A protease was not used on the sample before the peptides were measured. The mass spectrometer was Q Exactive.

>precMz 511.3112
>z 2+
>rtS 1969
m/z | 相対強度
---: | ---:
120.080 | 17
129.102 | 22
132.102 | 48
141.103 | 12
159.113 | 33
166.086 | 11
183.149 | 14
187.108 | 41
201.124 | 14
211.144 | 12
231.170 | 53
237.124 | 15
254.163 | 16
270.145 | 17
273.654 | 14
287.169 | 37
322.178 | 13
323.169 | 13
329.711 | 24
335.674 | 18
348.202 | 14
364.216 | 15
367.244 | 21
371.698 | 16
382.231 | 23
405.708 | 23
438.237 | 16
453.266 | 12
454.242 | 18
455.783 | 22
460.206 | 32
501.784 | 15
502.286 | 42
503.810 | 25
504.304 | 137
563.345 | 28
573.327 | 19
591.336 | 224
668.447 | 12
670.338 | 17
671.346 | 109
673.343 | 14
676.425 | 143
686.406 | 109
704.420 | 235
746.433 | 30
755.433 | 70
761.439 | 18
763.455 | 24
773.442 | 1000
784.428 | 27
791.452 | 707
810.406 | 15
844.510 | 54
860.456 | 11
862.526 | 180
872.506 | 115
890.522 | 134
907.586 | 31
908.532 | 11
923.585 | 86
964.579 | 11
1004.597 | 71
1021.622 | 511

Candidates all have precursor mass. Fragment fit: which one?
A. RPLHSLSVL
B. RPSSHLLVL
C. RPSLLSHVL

RPLHSLSVL, candidate A.

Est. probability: 99%
Labelled peaks: {"773.44": "b7-H2O", "791.45": "b7", "1021.62": "precursor", "704.42": "b6", "591.34": "b5", "862.53": "a8", "676.43": "a6", "504.30": "b4", "890.52": "b8", "872.51": "b8-H2O", "686.41": "b6-H2O", "231.17": "y2", "132.10": "y1", "187.11": "internal SV", "287.17": "b5-H2O²⁺", "159.11": "internal SV-CO", "563.35": "a5", "763.46": "a7", "367.24": "b3", "573.33": "b5-H2O", "254.16": "b2", "348.20": "internal PLH", "201.12": "internal SL", "183.15": "internal PL-CO", "211.14": "internal PL"}